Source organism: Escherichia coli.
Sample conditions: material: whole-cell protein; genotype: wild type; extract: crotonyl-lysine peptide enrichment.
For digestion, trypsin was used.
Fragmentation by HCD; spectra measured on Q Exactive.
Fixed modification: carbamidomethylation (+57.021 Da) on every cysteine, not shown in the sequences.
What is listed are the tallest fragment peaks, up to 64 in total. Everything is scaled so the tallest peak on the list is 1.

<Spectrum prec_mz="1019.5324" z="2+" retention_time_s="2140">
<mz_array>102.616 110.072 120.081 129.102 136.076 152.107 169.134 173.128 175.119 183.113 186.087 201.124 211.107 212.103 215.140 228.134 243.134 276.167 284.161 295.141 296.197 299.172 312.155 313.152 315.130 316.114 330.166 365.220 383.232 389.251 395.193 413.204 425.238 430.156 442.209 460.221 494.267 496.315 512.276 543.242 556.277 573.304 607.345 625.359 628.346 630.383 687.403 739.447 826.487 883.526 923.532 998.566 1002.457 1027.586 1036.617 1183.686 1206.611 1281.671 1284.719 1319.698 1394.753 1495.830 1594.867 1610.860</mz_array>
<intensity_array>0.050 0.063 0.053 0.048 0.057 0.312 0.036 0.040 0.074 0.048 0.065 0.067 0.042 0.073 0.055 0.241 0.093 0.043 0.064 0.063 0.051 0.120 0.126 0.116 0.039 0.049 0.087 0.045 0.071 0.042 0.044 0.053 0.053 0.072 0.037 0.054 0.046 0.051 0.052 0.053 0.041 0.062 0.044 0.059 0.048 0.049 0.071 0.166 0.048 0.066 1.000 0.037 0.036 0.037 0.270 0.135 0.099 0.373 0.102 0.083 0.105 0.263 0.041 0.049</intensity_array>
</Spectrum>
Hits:
* INAEDPNTFLPSPGK[Crotonyl]ITR (confidence 0.99)
Mods: crotonylation on K15; Calculated monoisotopic mass: 2037.0531 Da; Matched intensity: 54%; Protein match: Biotin carboxylase (accC, Q8X9B6); Residues: 339-356; Species: Escherichia coli; Neutral mass: 2037.050 Da; Order not fixed by the main ion series: I1-N2, P6-T8, P13-K15
Assignments: 120.081 is imm(F) | 175.119 is y1 | 186.087 is NA internal | 211.107 is b2-NH3 | 212.103 is PN internal | 215.140 is IT internal | 228.134 is b2 | 276.167 is y2 | 295.141 is PNT-H2O internal | 299.172 is b3 | 313.152 is PNT internal | 315.130 is NAE internal | 316.114 is AED internal | 389.251 is y3 | 430.156 is NAED internal | 460.221 is PNTF internal | 543.242 is b5 | 573.304 is PNTFL internal | 739.447 is y6 | 826.487 is y7 | 923.532 is y8 | 1002.457 is b9 | 1036.617 is y9 | 1183.686 is y10 | 1495.830 is y13 | 1610.860 is y14